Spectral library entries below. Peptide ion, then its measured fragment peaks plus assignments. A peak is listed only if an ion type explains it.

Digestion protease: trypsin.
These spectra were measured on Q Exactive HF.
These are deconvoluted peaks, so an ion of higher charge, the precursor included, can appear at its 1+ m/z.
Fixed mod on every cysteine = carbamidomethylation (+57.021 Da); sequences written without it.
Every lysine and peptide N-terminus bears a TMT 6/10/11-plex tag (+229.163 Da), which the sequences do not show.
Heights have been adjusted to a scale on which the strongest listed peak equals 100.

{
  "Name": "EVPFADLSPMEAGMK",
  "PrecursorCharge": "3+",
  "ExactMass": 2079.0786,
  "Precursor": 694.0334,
  "masses": [120.081, 230.170, 331.217, 358.143, 359.212, 376.275, 430.286, 431.191, 458.280, 564.336, 635.374, 702.399, 764.416, 888.464],
  "heights": [19, 99, 16, 20, 36, 91, 13, 12, 100, 30, 34, 12, 27, 41],
  "assignment": ["F immonium", "intact tag", "a1", "internal PME", "b1", "y1", "a2", "internal PFAD", "b2", "y3", "y4", "b4", "y5", "b6"]
}
Estimated confidence: very strong, 99%

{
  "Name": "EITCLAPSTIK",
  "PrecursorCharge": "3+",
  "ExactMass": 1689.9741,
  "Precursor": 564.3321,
  "masses": [133.043, 157.097, 167.081, 185.092, 230.170, 268.129, 286.139, 331.217, 359.212, 376.275, 444.301, 472.296, 489.359, 545.346, 555.333, 572.396, 573.344, 590.407, 659.427, 677.438, 705.379, 715.364, 733.374, 756.480, 774.491, 818.463, 846.458, 917.494],
  "heights": [22, 16, 10, 10, 46, 18, 7, 12, 54, 100, 13, 45, 38, 5, 42, 3, 43, 28, 3, 43, 38, 13, 99, 4, 58, 15, 22, 10],
  "assignment": ["C(cam) immonium", "internal PS-CO", "internal PS-H2O", "internal PS", "intact tag", "internal PST-H2O", "internal PST", "a1", "b1", "y1", "a2", "b2", "y2", "a3", "b3-H2O", "y3-H2O", "b3", "y3", "y4-H2O", "y4", "a4", "b4-H2O", "b4", "y5-H2O", "y5", "a5", "b5", "b6"]
}
Estimated confidence: very strong, 99%

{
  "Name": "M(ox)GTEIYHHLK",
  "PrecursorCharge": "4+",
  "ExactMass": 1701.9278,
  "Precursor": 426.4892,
  "masses": [136.076, 223.155, 230.170, 247.130, 251.150, 273.134, 275.125, 301.129, 313.712, 370.228, 376.275, 377.205, 382.242, 414.213, 434.226, 438.188, 463.774, 471.276, 489.359, 507.280, 517.263, 535.275, 575.831, 600.318, 626.418, 646.307, 664.317],
  "heights": [24, 14, 71, 6, 10, 13, 10, 29, 39, 21, 88, 20, 11, 8, 15, 6, 5, 10, 100, 3, 7, 7, 4, 10, 52, 3, 6],
  "assignment": ["Y immonium", "internal HL-CO", "intact tag", "internal HH-CO", "internal HL", "internal YH-CO", "internal HH", "internal YH", "y3²⁺", "b2-CH4SO", "y1", "b1", "y4²⁺", "internal IYH", "b2", "internal YHH", "y5²⁺", "b3-CH4SO", "y2", "a3", "b3-H2O", "b3", "y7-H2O²⁺", "b4-CH4SO", "y3", "b4-H2O", "b4"]
}
Estimated confidence: very strong, 99%